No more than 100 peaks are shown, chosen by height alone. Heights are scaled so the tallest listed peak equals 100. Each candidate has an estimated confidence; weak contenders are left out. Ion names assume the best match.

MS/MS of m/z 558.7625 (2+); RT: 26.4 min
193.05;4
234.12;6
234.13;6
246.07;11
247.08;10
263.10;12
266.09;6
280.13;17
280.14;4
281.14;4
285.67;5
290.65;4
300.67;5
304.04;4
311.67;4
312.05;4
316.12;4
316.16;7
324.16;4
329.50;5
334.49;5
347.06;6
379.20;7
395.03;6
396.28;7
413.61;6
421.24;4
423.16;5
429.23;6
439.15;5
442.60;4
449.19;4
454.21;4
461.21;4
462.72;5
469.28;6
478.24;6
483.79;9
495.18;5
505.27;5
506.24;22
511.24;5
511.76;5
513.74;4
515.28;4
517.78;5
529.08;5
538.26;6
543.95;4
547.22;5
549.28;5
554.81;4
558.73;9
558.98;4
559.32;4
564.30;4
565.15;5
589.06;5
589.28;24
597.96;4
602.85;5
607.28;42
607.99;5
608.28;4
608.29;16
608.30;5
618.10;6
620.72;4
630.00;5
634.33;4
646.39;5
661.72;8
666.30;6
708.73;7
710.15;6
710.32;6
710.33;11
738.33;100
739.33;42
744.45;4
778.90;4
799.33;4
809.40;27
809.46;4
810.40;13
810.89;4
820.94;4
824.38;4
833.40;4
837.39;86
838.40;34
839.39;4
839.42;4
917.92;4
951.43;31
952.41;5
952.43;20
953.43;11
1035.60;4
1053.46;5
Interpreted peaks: 738.33 b6 | 837.39 b7 | 739.33 b6 13C | 607.28 b5 | 838.40 b7 13C | 951.43 b8 | 809.40 a7 | 589.28 b5-H2O | 506.24 b4 | 952.43 b8 13C | 280.13 y2 | 608.29 b5 13C | 810.40 a7 13C | 710.33 a6 | 953.43 b8 13C2 | 379.20 y3 | 478.24 a4 | 461.21 internal-ETMV
Possible sequences:
1. RGYETMVNF (99%)
Modified residues: none; Chemical formula: C49H73N13O15S; Error: +3.1 ppm; Explained intensity: 55%; Backbone bonds with an ion: 5 of 8; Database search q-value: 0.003; From protein: Receptor expression-enhancing protein 3 (Reep3, Q99KK1); Residues: 113-121; Taxon: Mus musculus; Observed mass: 1115.510 Da; Residues whose order the peaks leave open: R1-E4

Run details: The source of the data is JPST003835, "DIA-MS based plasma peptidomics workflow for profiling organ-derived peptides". The sample was taken from Mus musculus. Conditions of this sample: material: plasma; extract: endogenous peptide extract. No protease was added before measurement. Instrument of acquisition: timsTOF HT.